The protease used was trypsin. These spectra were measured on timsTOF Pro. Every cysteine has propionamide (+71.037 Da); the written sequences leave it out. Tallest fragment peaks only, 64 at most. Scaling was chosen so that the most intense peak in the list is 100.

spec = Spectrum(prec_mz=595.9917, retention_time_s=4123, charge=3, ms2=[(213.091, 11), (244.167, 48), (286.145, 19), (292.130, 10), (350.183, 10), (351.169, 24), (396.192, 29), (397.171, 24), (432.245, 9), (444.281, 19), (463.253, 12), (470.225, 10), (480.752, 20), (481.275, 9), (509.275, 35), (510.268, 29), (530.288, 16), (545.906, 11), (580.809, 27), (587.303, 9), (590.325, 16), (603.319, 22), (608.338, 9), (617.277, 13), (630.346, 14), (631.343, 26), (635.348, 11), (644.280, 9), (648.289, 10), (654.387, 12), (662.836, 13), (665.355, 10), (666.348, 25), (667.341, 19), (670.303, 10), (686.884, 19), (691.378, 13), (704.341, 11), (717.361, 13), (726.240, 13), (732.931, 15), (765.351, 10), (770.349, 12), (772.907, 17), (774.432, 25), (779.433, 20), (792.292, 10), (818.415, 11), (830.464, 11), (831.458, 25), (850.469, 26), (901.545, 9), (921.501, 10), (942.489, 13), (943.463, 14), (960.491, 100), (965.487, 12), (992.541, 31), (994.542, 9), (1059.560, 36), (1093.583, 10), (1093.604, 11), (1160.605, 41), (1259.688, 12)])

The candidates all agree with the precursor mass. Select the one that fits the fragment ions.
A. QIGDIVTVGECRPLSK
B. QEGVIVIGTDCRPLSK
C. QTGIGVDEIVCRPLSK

A - QIGDIVTVGECRPLSK. Count of matched b and y ions: 12 for A, 7 for B and 3 for C.

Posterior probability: 99%
What each peak is:
396.192  b4-H2O
397.171  b4-NH3
444.281  y4
480.752  y8++
509.275  b5-H2O
530.288  y9++
580.809  y10++
590.325  p-NH3+++
608.338  b6-H2O
630.346  y11++
662.836  b12-H2O++
686.884  y12++
772.907  y14++
774.432  y6
942.489  y8-H2O
943.463  y8-NH3
960.491  y8
1059.560  y9
1160.605  y10
1259.688  y11